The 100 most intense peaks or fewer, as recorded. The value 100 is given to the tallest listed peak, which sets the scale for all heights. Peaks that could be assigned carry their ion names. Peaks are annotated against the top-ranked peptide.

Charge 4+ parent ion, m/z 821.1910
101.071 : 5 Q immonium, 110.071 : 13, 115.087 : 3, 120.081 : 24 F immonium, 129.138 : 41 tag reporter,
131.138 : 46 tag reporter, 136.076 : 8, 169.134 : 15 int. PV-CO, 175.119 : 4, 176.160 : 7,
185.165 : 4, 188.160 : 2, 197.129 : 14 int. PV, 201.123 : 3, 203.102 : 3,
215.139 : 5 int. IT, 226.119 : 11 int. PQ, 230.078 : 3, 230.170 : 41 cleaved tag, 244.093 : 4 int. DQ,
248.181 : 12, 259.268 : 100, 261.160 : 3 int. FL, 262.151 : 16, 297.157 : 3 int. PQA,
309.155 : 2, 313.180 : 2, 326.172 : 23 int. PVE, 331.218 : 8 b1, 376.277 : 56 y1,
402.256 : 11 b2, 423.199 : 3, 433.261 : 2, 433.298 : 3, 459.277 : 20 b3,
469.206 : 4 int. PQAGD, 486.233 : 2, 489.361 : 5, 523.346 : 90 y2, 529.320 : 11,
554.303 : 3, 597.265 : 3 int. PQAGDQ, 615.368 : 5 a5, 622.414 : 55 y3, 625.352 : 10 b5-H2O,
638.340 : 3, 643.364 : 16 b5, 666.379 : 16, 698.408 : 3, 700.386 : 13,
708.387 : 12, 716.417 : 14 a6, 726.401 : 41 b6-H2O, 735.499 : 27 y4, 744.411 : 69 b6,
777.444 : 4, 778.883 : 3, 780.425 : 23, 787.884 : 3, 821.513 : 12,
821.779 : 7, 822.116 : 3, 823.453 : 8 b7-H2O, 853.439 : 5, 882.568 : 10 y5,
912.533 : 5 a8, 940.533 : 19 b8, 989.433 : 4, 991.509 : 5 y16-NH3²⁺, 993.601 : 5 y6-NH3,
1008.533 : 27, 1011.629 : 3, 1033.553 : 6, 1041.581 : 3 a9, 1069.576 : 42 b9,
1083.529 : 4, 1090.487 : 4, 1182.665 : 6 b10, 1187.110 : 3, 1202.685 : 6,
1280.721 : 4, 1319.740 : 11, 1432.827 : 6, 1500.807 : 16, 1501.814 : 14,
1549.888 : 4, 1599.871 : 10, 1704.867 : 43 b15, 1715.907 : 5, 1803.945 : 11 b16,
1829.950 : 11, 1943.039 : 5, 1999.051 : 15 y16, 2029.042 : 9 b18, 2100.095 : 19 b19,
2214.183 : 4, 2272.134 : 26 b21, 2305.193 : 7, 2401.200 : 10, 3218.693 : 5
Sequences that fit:
1. (tmt)-TAGPSTPVEITGLNDVPQAGDQFLVFK(tmt) + a sodium ion in place of a proton (+21.982 Da) (site open), 90%
Protein match: Translation initiation factor IF-2 (infB, P17889)
Protein positions: 447-473
Protein's organism: Bacillus subtilis
Observed mass: 3280.735 Da

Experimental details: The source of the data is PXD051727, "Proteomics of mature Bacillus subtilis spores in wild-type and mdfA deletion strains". The biological source of the sample is Bacillus subtilis PY79. Sample details: strain: PY79; material: mature spores; extract: high pH reversed-phase peptide fraction; fraction: 5. Enzymatic digestion was performed using trypsin. Which instrument? Orbitrap Fusion.